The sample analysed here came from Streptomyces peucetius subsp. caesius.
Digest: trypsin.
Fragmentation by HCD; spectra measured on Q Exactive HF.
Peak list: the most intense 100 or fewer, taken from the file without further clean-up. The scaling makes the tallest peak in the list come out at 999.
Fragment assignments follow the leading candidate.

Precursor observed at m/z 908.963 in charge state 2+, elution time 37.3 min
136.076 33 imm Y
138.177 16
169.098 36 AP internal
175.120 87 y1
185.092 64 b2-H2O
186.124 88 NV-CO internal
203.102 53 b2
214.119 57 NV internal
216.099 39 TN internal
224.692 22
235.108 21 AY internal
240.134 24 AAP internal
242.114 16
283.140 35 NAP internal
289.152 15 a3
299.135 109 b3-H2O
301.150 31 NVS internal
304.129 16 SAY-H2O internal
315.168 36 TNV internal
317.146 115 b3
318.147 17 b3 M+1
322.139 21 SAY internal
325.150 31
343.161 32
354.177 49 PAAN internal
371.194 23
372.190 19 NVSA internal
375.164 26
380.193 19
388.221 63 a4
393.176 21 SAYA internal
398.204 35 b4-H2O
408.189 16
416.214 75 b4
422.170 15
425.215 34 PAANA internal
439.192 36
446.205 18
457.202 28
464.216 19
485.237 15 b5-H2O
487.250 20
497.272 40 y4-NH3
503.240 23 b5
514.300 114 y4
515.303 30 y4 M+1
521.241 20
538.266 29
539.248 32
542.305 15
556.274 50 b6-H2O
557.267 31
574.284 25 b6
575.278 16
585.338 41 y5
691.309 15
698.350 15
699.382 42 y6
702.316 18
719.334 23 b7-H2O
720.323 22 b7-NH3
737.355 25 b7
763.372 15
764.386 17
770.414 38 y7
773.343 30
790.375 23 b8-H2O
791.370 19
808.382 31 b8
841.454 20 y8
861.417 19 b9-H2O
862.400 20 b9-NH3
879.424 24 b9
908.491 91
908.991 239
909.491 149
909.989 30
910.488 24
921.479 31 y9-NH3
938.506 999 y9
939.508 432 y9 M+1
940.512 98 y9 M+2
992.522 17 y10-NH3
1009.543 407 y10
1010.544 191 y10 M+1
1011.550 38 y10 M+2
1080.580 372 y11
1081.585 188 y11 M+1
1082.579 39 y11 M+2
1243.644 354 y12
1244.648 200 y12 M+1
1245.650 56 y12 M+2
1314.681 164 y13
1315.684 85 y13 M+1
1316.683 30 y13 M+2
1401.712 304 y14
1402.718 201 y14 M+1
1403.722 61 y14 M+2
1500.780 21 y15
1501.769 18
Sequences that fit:
1. TTNVSAYAAPAANAPLER | 99%
Theoretical neutral mass: 1815.9115 Da; Backbone bonds with an ion: 14 of 17